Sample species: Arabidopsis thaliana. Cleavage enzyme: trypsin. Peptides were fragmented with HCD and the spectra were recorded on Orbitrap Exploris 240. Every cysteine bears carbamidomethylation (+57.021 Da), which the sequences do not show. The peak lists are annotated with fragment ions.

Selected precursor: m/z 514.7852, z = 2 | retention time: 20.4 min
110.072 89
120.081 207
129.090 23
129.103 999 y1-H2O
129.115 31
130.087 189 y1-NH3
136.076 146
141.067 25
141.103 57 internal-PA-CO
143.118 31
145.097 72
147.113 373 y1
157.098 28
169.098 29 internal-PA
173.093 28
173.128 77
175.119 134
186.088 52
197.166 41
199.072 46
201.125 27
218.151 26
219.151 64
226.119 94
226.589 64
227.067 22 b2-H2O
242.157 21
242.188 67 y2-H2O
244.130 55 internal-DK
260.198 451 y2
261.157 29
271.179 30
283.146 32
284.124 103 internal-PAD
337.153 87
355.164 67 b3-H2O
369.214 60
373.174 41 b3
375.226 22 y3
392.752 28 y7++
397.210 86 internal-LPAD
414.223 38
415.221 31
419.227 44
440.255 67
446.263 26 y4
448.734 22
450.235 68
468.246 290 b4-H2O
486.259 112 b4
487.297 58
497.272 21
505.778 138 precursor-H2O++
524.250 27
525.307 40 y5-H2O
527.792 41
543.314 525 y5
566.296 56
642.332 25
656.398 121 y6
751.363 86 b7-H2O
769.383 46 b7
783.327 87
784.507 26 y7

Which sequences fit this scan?
EDKLPADLK
Confidence: 0.99